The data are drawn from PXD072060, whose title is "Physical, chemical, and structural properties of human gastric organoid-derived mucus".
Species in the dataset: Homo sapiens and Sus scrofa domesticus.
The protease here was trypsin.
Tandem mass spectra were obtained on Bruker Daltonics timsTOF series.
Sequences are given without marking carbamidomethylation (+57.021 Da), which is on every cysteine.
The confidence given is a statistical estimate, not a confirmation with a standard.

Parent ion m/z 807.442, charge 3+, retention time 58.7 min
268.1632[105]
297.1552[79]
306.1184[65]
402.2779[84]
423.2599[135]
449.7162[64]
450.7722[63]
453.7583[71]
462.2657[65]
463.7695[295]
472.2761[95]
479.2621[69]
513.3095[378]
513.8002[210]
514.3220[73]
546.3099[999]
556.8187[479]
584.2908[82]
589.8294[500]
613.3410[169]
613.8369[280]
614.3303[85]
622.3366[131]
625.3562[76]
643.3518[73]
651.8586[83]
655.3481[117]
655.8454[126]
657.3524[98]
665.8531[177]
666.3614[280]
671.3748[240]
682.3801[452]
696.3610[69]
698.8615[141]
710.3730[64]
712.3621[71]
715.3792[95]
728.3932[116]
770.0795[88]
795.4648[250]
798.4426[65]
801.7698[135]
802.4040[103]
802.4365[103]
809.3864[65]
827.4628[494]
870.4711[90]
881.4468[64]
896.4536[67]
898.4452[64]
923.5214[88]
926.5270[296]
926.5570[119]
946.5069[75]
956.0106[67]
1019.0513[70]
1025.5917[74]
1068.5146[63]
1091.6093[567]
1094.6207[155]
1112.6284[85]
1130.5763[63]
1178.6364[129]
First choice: no confident match
Measured neutral mass: 2419.304 Da